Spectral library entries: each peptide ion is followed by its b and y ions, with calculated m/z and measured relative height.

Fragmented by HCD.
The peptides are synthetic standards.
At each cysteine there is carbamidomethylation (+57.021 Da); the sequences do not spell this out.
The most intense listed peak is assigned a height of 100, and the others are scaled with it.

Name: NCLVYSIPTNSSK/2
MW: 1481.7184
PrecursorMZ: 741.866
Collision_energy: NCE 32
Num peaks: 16
147.113 10 y1
234.145 1 y2
275.081 100 b2
388.165 86 b3
417.222 1 y8^2
435.220 3 y4
487.233 22 b4
536.267 5 y5
633.320 92 y6
650.297 3 b5
746.404 14 y7
833.436 28 y8
947.466 3 b8
996.500 69 y9
1095.568 16 y10
1208.652 8 y11

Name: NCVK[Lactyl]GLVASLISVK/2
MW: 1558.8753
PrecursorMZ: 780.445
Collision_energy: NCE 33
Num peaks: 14
147.113 15 y1
246.181 6 y2
333.213 31 y3
446.297 17 y4
559.381 8 y5
593.874 3 y11^2
631.287 8 b5
646.413 19 y6
717.451 38 y7
816.519 35 y8
929.603 15 y9
986.624 100 y10
1186.741 80 y11
1285.809 28 y12

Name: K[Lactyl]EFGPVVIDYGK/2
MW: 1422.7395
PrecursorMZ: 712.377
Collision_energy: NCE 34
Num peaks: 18
147.113 25 y1
204.134 29 y2
330.166 83 b2
367.198 40 y3
445.753 7 y8^2
477.234 40 b3
482.225 50 y4
534.256 5 b4
595.309 48 y5
631.309 4 b5
694.377 48 y6
730.377 6 b6
793.445 6 y7
829.445 5 b7
890.498 45 y8
947.520 63 y9
1094.588 100 y10
1223.631 17 y11